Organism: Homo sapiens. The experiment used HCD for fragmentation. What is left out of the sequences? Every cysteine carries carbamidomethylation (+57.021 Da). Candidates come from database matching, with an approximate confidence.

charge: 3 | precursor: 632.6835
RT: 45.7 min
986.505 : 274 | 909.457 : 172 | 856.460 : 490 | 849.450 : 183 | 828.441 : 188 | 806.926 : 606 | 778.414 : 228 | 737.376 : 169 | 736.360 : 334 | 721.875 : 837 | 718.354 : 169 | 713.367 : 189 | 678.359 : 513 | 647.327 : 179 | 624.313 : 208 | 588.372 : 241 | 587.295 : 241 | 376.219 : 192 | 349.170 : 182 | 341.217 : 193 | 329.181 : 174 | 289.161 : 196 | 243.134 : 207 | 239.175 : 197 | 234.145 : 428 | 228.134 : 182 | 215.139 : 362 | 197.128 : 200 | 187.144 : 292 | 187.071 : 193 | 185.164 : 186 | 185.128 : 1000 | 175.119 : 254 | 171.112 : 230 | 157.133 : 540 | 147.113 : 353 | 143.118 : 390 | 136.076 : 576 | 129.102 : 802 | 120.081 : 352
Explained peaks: 129.102 [y1-H2O], 143.118 [internal AV-CO], 147.113 [y1], 157.133 [a2], 171.112 [internal AV], 185.128 [b2], 228.134 [internal AVG], 234.145 [y2], 329.181 [internal ISGA], 341.217 [b4], 349.170 [y3], 678.359 [y13++], 713.367 [y14-NH3++], 718.354 [y7-H2O], 721.875 [y14++], 736.360 [y7], 778.414 [y15++], 806.926 [y16++], 849.450 [y8], 856.460 [y17++], 986.505 [y9]
Call: IAVGISGAIQHLAGMKDSK, secure, 99%
Formula: C82H142N24O25S | Theoretical neutral mass: 1895.0299 Da | Error: -0.6 ppm | Intensity explained: 64% | Bond coverage: 11 of 18 | Neutral mass: 1895.029 Da | Residues whose order the peaks leave open: I1-A2, G7-Q10, A13-K16